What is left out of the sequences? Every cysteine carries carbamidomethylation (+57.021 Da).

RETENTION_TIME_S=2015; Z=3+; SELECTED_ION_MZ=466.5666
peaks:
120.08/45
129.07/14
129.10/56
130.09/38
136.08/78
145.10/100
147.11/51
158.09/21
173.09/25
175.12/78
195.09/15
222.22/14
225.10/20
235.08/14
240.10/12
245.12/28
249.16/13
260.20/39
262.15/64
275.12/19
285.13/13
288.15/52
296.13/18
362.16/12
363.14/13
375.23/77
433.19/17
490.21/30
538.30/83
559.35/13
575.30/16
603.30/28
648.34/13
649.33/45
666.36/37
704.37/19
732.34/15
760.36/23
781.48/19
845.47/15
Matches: {"ASHHGLEQYLSR": "99%"}
Chemical formula: C60H92N20O19 | Calculated monoisotopic mass: 1396.6848 Da | Source protein: Guided entry of tail-anchored proteins factor CAMLG (Camlg, P49070) | Residues: 145-156 | Measured neutral mass: 1396.678 Da | Order not shown by the fragments: A1-H3
Interpreted peaks: [(136.08, "imm. Y"), (158.09, "y(1)-NH3"), (175.12, "y(1)"), (195.09, "int. HG"), (225.10, "int. SH"), (245.12, "y(2)-NH3"), (262.15, "y(2)"), (275.12, "int. HH"), (296.13, "b(3)"), (362.16, "int. SHH"), (375.23, "y(3)"), (433.19, "b(4)"), (490.21, "b(5)"), (538.30, "y(4)"), (575.30, "a(6)"), (603.30, "b(6)"), (648.34, "y(5)-H2O"), (649.33, "y(5)-NH3"), (666.36, "y(5)"), (732.34, "b(7)")]

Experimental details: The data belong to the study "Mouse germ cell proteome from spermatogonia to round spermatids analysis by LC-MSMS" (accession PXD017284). Sample from Mus musculus. Experimental condition: material: male germ cells; fraction: fraction 3. The sample was digested using trypsin. Instrument and fragmentation method: Q Exactive HF, HCD.